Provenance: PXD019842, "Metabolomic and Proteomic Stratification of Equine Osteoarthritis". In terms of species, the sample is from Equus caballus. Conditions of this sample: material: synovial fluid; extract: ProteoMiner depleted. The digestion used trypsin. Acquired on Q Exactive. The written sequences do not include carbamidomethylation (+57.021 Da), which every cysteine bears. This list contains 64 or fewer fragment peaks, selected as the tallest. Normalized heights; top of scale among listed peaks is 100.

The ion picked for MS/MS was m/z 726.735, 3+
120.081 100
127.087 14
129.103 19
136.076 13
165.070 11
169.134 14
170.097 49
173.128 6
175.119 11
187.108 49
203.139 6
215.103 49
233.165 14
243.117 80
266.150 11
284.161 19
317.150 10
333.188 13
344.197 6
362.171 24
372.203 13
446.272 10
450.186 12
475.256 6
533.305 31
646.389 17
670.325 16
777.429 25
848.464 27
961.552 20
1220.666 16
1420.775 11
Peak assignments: 120.081 = imm(F), 175.119 = y1, 187.108 = a2, 215.103 = b2, 266.150 = int. SPV-H2O, 284.161 = int. SPV, 333.188 = y3, 362.171 = b3, 446.272 = y4, 475.256 = b4, 533.305 = y5, 646.389 = y6, 777.429 = y7, 848.464 = y8, 961.552 = y9, 1220.666 = y12, 1420.775 = y14
Match: DVFISPVSISTALAMLSLGTR
Certainty: almost certain
PTMs: none | Chemical formula: C97H164N24O30S | Share of listed intensity explained: 61% | Bond coverage: 13 of 20 | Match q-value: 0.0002 | Source protein: Corticosteroid-binding globulin (SERPINA6, F7DRS2) | Position in protein: 61-81 | Observed mass: 2177.183 Da | Residues whose order the peaks leave open: D1-V2, S5-V7, S8-I9, S10-A12, G19-T20